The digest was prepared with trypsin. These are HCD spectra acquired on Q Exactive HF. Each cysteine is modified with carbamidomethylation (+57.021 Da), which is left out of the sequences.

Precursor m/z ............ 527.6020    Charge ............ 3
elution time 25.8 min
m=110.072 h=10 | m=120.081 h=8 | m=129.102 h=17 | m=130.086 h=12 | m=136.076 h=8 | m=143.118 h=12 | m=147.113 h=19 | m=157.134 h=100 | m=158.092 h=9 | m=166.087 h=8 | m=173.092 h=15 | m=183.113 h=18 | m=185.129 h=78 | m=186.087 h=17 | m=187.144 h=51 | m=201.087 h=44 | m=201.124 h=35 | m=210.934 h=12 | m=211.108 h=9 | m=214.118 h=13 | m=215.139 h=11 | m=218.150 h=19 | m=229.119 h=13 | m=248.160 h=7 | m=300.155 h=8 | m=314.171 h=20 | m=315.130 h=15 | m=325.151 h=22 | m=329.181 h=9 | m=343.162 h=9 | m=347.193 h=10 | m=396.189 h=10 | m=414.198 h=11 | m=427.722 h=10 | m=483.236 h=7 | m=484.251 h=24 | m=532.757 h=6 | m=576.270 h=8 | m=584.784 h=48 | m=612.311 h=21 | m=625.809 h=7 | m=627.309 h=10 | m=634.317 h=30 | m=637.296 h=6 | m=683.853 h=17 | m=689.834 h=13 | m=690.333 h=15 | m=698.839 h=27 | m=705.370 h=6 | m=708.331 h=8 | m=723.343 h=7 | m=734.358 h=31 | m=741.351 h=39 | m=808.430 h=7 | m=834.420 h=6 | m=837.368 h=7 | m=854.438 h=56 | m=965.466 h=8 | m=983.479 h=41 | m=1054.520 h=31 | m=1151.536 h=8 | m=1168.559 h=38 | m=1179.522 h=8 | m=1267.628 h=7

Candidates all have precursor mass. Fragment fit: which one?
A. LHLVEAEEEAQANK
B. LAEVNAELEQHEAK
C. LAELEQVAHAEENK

B = LAEVNAELEQHEAK.

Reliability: almost certain, 99%
Explained peaks:
imm. H 110.072
y(1)-H2O 129.102
y(1)-NH3 130.086
y(1) 147.113
a(2) 157.134
int. NA-CO 158.092
int. AE-CO 173.092
b(2) 185.129
int. NA 186.087
int. AE 201.087
y(2)-NH3 201.124
int. EV-H2O 211.108
int. VN 214.118
y(2) 218.150
int. EV 229.119
int. AEV 300.155
b(3) 314.171
int. NAE 315.130
int. EVN-H2O 325.151
y(3)-H2O 329.181
int. EVN 343.162
y(3) 347.193
int. AEVN 414.198
y(7)++ 427.722
y(8)-H2O++ 483.236
y(4) 484.251
y(10)-NH3++ 576.270
y(10)++ 584.784
y(5) 612.311
y(11)-NH3++ 625.809
y(11)++ 634.317
y(12)-H2O++ 689.834
y(12)-NH3++ 690.333
y(12)++ 698.839
y(6)-H2O 723.343
y(13)++ 734.358
y(6) 741.351
y(7) 854.438
y(8)-H2O 965.466
y(8) 983.479
y(9) 1054.520
y(10)-NH3 1151.536
y(10) 1168.559
y(11) 1267.628